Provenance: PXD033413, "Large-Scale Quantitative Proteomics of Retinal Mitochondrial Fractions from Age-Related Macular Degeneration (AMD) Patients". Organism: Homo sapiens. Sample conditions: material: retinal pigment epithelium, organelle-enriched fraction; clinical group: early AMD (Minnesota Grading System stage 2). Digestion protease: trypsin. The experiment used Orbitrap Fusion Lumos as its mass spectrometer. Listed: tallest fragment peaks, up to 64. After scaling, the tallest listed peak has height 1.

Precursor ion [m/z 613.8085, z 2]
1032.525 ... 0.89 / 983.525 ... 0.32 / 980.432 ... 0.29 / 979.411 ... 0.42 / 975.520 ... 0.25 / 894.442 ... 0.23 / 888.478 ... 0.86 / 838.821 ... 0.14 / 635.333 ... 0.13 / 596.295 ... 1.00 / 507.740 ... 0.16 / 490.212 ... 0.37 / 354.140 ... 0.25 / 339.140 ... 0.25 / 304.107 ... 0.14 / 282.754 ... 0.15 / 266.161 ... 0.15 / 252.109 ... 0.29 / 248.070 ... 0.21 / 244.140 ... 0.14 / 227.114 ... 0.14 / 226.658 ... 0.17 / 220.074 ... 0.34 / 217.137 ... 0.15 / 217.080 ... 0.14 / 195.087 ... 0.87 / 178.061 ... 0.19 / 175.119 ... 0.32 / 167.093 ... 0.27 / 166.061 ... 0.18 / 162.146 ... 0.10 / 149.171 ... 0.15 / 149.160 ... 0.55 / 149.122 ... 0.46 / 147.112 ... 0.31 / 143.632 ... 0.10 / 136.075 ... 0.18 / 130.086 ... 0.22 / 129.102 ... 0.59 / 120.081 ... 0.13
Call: GHGSPSTSEVLR
Estimated confidence: probable, 90%
Calculated monoisotopic mass: 1225.6051 Da; Mass error: -2.2 ppm; Matched intensity: 33%; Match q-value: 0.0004; Protein match: GPI ethanolamine phosphate transferase 2, catalytic subunit (PIGG, Q5H8A4); Protein positions: 636-647; Organism: Homo sapiens; Residues the ladder does not order: G1-H2, P5-L11
Assignments:
1032.525 ... 0.89 y10 / 983.525 ... 0.32 n/a / 980.432 ... 0.29 n/a / 979.411 ... 0.42 n/a / 975.520 ... 0.25 y9 / 894.442 ... 0.23 n/a / 888.478 ... 0.86 y8 / 838.821 ... 0.14 n/a / 635.333 ... 0.13 n/a / 596.295 ... 1.00 n/a / 507.740 ... 0.16 n/a / 490.212 ... 0.37 n/a / 354.140 ... 0.25 n/a / 339.140 ... 0.25 b4 / 304.107 ... 0.14 n/a / 282.754 ... 0.15 n/a / 266.161 ... 0.15 n/a / 252.109 ... 0.29 b3 / 248.070 ... 0.21 n/a / 244.140 ... 0.14 n/a / 227.114 ... 0.14 n/a / 226.658 ... 0.17 n/a / 220.074 ... 0.34 n/a / 217.137 ... 0.15 n/a / 217.080 ... 0.14 n/a / 195.087 ... 0.87 b2 / 178.061 ... 0.19 n/a / 175.119 ... 0.32 y1 / 167.093 ... 0.27 a2 / 166.061 ... 0.18 n/a / 162.146 ... 0.10 n/a / 149.171 ... 0.15 n/a / 149.160 ... 0.55 n/a / 149.122 ... 0.46 n/a / 147.112 ... 0.31 n/a / 143.632 ... 0.10 n/a / 136.075 ... 0.18 n/a / 130.086 ... 0.22 n/a / 129.102 ... 0.59 n/a / 120.081 ... 0.13 n/a